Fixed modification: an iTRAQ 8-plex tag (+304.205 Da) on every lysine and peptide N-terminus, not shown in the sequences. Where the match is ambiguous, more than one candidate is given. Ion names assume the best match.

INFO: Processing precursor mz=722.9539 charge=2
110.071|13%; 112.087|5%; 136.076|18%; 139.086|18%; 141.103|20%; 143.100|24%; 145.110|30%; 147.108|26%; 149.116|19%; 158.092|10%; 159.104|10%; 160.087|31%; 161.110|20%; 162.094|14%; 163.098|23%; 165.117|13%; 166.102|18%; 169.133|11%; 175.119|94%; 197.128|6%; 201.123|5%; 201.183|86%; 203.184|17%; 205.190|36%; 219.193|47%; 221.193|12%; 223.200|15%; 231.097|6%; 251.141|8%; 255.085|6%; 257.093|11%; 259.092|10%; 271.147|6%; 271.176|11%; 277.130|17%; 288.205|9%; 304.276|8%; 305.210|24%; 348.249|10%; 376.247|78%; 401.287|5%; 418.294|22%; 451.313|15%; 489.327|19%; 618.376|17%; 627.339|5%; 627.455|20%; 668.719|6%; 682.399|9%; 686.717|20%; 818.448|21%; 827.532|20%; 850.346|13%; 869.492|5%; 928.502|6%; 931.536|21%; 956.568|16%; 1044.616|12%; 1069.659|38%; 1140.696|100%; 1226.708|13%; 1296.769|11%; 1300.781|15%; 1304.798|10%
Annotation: y1 at 175.119, y2 at 288.205, y3 at 401.287, y5 at 627.455, y7 at 827.532, y8 at 956.568, y9 at 1069.659, b1 at 376.247, b2 at 489.327, b3 at 618.376, b5 at 818.448, b6 at 931.536, b7 at 1044.616, y1-NH3 at 158.092, y2-NH3 at 271.176, a1 at 348.249, imm. R-NH3 at 112.087, intact tag at 305.210
Call: ALEAELLLLR
Match confidence: high
Also possible: none
Modifications: only the fixed ones | Elemental formula: C59[13C]7H117N16[15N]O18 | Precursor mass error: -2.4 ppm | Explained intensity: 34% | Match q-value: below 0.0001 | Residues the ladder does not order: A4-E5

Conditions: The sample was sourced from Acanthochromis polyacanthus. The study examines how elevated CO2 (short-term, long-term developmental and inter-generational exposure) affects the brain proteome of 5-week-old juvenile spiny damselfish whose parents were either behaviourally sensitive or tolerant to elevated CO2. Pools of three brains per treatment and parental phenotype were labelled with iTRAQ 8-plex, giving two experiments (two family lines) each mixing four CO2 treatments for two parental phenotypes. Whole brain proteins from AllPrep flow-through, acetone precipitated, urea lysis, trypsin digestion, Sep-Pak desalting, iTRAQ 8-plex labelling of pooled samples, SCX fractionation into 15 fractions, nanoLC-MS/MS on Q Exactive HF, positive mode, top-10 HCD, three technical replicates. Conditions of this sample: material: whole brain; time: juvenile, 5 weeks old; extract: protein, tryptic peptides, SCX fractionated; mixed channels: control and elevated CO2 (short-term, long-term, inter-generational) for sensitive and tolerant parental phenotypes. The protease here was trypsin. These spectra were measured on Q Exactive HF.